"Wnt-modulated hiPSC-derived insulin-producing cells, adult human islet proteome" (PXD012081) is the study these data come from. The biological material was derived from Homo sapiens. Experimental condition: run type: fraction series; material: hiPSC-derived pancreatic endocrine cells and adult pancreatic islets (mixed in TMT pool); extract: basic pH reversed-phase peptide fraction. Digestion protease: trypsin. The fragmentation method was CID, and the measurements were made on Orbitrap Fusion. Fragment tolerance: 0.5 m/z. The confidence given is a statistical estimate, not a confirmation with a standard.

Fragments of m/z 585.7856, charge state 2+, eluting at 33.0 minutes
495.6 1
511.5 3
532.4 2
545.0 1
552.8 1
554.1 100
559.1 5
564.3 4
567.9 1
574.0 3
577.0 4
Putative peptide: (+229.16)-M(+15.99)C(+57.02)MTLGGR
Confidence: very low
Competing matches: (+229.16)-MC(+57.02)M(+15.99)TLGGR (very low)
The site of the modification is ambiguous.
Observed mass: 1169.557 Da
Explained peaks (first sequence):
495.6 1 ?
511.5 3 ?
532.4 2 ?
545.0 1 ?
552.8 1 ?
554.1 100 ?
559.1 5 ?
564.3 4 ?
567.9 1 ?
574.0 3 ?
577.0 4 p-H2O++